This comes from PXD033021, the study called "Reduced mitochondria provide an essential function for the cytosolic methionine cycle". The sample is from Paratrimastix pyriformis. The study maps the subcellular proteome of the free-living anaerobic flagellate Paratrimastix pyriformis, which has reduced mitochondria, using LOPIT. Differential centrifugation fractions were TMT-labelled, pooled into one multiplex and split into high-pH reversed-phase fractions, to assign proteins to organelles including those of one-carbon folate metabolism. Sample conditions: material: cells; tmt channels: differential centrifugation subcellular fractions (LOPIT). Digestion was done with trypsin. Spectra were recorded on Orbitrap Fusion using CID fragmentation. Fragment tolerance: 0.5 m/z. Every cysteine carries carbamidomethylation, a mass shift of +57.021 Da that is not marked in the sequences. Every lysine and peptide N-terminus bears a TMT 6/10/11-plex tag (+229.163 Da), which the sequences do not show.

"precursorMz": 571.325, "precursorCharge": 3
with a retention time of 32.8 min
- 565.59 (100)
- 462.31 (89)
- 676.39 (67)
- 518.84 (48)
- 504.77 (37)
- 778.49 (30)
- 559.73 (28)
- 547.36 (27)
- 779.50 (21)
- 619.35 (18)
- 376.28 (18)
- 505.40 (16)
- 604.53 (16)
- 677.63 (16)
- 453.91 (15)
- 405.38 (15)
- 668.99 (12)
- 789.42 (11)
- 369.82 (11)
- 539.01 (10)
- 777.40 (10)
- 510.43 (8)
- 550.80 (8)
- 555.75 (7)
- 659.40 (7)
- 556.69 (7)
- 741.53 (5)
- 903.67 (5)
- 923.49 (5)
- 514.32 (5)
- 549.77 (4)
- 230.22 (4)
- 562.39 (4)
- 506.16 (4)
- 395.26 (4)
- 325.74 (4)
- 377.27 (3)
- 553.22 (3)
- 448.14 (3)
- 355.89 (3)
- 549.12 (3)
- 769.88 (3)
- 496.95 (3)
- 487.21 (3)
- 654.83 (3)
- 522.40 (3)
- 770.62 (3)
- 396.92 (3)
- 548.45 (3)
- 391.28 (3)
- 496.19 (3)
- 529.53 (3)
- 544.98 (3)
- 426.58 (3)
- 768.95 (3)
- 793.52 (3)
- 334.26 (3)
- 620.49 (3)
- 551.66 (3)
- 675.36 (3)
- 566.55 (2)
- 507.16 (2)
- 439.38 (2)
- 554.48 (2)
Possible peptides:
* RGHSAANIGNEK (almost certain, 99%)
Modified residues: only the fixed ones
Theoretical neutral mass: 1710.9531 Da
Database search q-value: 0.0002
From protein: Serine/threonine-protein phosphatase (PAPYR_4344, A0ABQ8UK64)
Residues: 271-282
Taxon: Paratrimastix pyriformis
Observed mass: 1710.953 Da
Labelled peaks: b5++ = 369.82, y1+ = 376.28, y1+ isotope = 377.27, b6++ = 405.38, b7++ = 462.31, y2+ = 505.40, b8++ = 518.84, b9++ = 547.36, b3-H2O+ = 562.39, precursor-H2O+++ = 565.59, b10++ = 604.53, y3+ = 619.35, y3+ isotope = 620.49, y4-NH3+ = 659.40, b11++ = 668.99, y4+ = 676.39, y5+ = 789.42, b7+ = 923.49